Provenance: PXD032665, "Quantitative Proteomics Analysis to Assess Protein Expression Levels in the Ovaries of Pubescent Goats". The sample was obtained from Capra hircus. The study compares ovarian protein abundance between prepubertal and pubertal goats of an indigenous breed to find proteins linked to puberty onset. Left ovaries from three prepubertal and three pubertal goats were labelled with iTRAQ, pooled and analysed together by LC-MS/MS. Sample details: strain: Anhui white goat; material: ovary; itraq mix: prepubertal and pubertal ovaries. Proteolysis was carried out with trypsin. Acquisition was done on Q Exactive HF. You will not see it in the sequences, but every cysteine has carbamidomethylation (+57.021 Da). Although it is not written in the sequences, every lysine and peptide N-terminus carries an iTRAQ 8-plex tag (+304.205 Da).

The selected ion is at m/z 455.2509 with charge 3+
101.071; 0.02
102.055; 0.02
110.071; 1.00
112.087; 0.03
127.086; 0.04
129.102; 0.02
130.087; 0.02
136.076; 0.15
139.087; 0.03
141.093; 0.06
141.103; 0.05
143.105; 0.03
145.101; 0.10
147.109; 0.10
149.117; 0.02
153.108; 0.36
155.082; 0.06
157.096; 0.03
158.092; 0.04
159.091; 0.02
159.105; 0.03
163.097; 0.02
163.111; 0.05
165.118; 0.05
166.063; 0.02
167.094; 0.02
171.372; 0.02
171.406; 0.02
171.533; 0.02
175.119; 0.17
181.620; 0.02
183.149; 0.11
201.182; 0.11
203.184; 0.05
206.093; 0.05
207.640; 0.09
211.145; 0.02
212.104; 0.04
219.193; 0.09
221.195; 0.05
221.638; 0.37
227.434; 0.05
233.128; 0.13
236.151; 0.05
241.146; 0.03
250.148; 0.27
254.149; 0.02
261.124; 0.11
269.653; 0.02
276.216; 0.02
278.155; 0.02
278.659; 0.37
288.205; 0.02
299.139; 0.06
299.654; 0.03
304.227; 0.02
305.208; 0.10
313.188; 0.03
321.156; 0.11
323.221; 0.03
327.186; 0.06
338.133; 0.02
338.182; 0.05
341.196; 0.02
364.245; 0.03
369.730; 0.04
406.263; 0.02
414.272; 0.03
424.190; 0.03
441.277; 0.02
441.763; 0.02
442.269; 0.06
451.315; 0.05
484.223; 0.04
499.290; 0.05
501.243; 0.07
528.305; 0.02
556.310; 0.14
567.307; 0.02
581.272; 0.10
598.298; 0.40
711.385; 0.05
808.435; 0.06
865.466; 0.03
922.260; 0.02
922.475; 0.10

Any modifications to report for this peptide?
No, none.

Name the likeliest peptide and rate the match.
HGGPLPYYR
Certainty: confident, 99%

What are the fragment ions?
imm H (110.071) | y(4) (598.298) | b(3)²⁺ (278.659) | b(1)²⁺ (221.638) | b(2)²⁺ (250.148) | y(1) (175.119) | imm Y (136.076) | b(3) (556.310) | int(PY-CO) (233.128) | int(PY) (261.124) | int(PL-CO) (183.149) | y(2)-NH3 (321.156) | y(8) (922.475) | y(4)-NH3 (581.272) | y(3) (501.243) | b(1) (442.269) | int(GP) (155.082) | b(4)²⁺ (327.186) | y(6) (808.435) | b(2) (499.290) | y(2) (338.182) | y(5) (711.385) | y(1)-NH3 (158.092) | int(GP-CO) (127.086) | int(GGP) (212.104) | y(3)-NH3 (484.223) | b(2)-H2O²⁺ (241.146) | y(7) (865.466) | imm R-NH3 (112.087) | a(1) (414.272) | y(4)²⁺ (299.654) | int(PL) (211.145) | b(3)-H2O²⁺ (269.653)